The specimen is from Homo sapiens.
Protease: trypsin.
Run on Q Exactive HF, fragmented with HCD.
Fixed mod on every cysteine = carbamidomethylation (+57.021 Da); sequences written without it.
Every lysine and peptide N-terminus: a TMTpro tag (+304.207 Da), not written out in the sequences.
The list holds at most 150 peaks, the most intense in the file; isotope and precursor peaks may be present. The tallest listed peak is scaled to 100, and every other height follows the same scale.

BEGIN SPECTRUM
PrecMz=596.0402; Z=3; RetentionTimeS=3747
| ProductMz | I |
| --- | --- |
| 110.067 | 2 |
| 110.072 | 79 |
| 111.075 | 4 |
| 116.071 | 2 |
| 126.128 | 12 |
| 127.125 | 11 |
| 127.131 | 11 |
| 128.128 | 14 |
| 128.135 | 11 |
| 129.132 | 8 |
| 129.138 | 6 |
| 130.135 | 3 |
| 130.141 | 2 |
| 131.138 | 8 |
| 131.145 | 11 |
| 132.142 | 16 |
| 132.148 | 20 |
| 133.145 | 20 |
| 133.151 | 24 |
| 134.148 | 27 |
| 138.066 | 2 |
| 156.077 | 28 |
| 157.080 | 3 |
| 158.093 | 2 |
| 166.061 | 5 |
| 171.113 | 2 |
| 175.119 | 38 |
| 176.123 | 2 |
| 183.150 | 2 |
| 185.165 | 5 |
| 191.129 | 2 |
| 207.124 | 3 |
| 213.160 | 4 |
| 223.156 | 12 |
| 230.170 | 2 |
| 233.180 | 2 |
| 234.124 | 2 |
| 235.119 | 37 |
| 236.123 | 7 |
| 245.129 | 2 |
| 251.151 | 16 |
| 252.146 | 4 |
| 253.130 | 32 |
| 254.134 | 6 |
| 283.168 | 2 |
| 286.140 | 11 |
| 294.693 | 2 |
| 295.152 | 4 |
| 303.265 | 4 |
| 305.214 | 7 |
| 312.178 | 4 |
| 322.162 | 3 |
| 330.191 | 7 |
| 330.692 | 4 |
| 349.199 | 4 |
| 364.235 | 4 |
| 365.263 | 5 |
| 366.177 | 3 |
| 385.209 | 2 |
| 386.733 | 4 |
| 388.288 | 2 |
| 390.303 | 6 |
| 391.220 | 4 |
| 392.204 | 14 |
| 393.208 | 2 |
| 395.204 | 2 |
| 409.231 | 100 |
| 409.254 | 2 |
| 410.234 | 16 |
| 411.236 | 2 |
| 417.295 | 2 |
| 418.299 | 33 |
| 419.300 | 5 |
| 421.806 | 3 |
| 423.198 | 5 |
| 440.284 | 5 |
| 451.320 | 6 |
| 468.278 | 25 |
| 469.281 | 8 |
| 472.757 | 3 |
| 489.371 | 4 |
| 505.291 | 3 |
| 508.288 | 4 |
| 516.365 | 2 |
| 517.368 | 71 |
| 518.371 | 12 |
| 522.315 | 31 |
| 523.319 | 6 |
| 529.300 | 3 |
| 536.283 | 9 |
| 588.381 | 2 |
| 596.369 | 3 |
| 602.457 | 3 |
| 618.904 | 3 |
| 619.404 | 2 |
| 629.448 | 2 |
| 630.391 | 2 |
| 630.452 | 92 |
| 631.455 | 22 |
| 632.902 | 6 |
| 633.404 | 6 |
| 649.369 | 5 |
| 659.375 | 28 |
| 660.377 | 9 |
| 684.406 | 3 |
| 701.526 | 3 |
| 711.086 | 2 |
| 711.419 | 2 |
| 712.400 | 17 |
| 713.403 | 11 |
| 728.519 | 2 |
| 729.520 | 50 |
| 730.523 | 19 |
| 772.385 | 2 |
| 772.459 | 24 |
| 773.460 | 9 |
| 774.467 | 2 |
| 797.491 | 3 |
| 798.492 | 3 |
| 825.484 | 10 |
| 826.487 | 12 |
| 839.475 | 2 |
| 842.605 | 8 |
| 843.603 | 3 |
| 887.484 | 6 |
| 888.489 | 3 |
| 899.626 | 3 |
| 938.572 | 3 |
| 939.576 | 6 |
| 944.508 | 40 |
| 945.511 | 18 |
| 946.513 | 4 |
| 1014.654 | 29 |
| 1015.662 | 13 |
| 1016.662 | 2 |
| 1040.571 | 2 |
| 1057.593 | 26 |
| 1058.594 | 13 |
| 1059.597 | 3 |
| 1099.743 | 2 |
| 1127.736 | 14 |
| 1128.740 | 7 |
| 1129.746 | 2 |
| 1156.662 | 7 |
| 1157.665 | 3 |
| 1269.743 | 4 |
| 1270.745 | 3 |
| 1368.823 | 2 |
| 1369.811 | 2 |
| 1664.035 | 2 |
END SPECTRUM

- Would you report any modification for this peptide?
  No reportable modification.

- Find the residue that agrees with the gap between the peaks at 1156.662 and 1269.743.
  The difference is 113.081, which corresponds to leucine or isoleucine (L/I), residue mass 113.084.

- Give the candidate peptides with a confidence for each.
  LVLVLGDLHIPHR
Probability: 0.99
Close rivals: none found

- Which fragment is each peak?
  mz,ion
110.072,H immonium
111.075,H immonium 13C
126.128,tag reporter
127.125,tag reporter
127.131,tag reporter
128.128,tag reporter
128.135,tag reporter
129.132,tag reporter
129.138,tag reporter
130.135,tag reporter
130.141,tag reporter
131.138,tag reporter
131.145,tag reporter
132.142,tag reporter
132.148,tag reporter
133.145,tag reporter
133.151,tag reporter
134.148,tag reporter
158.093,y1-NH3
171.113,int. LG
175.119,y1
176.123,y1 13C
185.165,int. VL-CO
207.124,int. PH-CO
213.160,int. VL
223.156,int. LH-CO
235.119,int. PH
236.123,int. PH 13C
251.151,int. LH
286.140,int. LGD
295.152,y2-NH3
305.214,cleaved tag
312.178,y2
330.191,y5^2+
330.692,y5^2+ 13C
364.235,int. LHI
366.177,int. DLH
385.209,int. VLGD
386.733,y6^2+
390.303,a1
391.220,y3-H2O
392.204,y3-NH3
393.208,y3-NH3 13C
409.231,y3
410.234,y3 13C
411.236,y3 13C2
418.299,b1
419.300,b1 13C
423.198,int. GDLH
472.757,y8^2+
489.371,a2
505.291,y4-NH3
517.368,b2
518.371,b2 13C
522.315,y4
523.319,y4 13C
529.300,y9^2+
602.457,a3
630.452,b3
631.455,b3 13C
632.902,b9^2+
633.404,b9^2+ 13C
659.375,y5
660.377,y5 13C
701.526,a4
729.520,b4
730.523,b4 13C
772.459,y6
773.460,y6 13C
774.467,y6 13C2
797.491,b12-H2O^2+
842.605,b5
843.603,b5 13C
887.484,y7
888.489,y7 13C
899.626,b6
944.508,y8
945.511,y8 13C
946.513,y8 13C2
1014.654,b7
1015.662,b7 13C
1016.662,b7 13C2
1040.571,y9-NH3
1057.593,y9
1058.594,y9 13C
1059.597,y9 13C2
1099.743,a8
1127.736,b8
1128.740,b8 13C
1129.746,b8 13C2
1156.662,y10
1157.665,y10 13C
1269.743,y11
1270.745,y11 13C
1368.823,y12